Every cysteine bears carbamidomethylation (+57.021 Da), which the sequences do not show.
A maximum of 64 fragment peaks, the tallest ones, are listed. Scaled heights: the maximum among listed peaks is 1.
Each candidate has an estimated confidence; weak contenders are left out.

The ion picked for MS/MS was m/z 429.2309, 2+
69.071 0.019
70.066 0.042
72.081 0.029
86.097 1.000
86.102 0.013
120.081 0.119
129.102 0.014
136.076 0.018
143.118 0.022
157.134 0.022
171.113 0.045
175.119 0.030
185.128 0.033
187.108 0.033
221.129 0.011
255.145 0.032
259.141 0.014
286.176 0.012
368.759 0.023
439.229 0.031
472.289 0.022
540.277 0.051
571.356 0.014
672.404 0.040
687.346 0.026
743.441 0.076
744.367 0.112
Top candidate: IGFTYTR, probability 99%
PTMs: none
Elemental formula: C40H60N10O11
Theoretical neutral mass: 856.4443 Da
Error: +3.4 ppm
Matched intensity: 77%
Cleavages seen: 5 of 6
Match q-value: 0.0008
Organism: Coprothermobacter proteolyticus
Neutral mass: 856.447 Da
Annotation:
y1: 175.119
y3: 439.229
y4: 540.277
y5: 687.346
y6: 744.367
b2: 171.113
y2-NH3: 259.141
a2: 143.118
imm L/I: 86.097
imm F: 120.081
imm Y: 136.076

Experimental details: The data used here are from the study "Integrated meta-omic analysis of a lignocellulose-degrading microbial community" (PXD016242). Recorded for this sample: organism: SEM1b microbial consortium (Ruminiclostridium thermocellum, Coprothermobacter proteolyticus, Methanothermobacter thermautotrophicus and others); material: cells from culture; medium: spruce cellulose medium; time: 13 h. Peptides were generated by digestion with trypsin. For these measurements the instrument was Q Exactive and fragmentation was done by HCD.